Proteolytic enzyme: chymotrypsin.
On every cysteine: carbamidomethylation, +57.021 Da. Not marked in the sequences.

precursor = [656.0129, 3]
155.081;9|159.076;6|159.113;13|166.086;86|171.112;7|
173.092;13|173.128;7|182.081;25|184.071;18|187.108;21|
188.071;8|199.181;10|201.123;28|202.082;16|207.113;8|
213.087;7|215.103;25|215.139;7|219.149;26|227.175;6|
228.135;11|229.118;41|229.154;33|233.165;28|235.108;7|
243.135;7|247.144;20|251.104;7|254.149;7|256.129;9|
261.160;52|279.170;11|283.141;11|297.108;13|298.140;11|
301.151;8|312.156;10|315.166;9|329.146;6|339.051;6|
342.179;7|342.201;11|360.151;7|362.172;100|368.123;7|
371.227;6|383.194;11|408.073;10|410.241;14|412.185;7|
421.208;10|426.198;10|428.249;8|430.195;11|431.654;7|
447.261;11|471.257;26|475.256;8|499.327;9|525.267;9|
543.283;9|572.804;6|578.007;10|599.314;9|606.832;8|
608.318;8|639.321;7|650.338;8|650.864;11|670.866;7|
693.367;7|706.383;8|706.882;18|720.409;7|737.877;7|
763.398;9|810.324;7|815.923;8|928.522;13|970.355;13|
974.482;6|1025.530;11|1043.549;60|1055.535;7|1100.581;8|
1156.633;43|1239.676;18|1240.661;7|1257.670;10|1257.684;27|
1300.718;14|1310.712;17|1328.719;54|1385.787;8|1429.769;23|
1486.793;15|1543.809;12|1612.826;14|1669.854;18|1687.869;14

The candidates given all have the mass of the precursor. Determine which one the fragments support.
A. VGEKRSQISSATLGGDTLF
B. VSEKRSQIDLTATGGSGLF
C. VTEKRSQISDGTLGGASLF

Option B.

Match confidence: 0.99
Assigned peaks:
ion	m/z
y1	166.086
b9	1043.549
b12	1328.719
y2-H2O	261.160
b10	1156.633
b11	1257.684
b13	1429.769
b2	187.108
b11-H2O	1239.676
internal-GGS-H2O	184.071
b17-H2O	1669.854
b12-H2O	1310.712
internal-GGS	202.082
b14	1486.793
b16-H2O	1612.826
b17	1687.869
a12	1300.718
b8	928.522
a2	159.113
b15	1543.809
y2	279.170
b3-H2O	298.140
b9-H2O	1025.530
internal-IDL	342.201
internal-GSGL	315.166
b15-H2O^2	763.398
b16^2	815.923
prec-NH3^3	650.338
b13-H2O^2	706.383
b11-NH3	1240.661